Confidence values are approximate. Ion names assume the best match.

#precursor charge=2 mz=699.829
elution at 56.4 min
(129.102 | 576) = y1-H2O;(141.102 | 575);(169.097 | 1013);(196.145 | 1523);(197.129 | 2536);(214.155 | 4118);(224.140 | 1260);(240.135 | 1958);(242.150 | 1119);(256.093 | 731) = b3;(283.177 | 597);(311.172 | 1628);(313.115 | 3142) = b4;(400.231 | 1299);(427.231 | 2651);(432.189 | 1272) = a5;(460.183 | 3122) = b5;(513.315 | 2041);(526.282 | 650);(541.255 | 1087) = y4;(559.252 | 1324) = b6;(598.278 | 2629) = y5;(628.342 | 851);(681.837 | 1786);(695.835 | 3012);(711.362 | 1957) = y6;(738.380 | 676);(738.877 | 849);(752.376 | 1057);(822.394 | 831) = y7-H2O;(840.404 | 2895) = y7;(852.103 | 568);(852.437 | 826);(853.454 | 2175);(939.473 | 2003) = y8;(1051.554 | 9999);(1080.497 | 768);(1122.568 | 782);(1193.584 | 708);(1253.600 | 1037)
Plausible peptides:
- TN[Ammonia-loss]GGFVELGPC[Carbamidomethyl]HK [70%]
Neutral mass: 1397.643 Da

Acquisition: Sample from Cricetulus griseus. Experimental condition: strain: CHO-K1GS (non-antibody producing); material: cell pellet; medium: CD FortiCHO with 4 mM L-glutamine; treatment: cycloheximide before harvest; dose: 100 µg/ml for 5 min; time: 96 h (exponential phase). Enzymatic digestion was performed using trypsin. Instrument: Orbitrap Eclipse; fragmentation: HCD.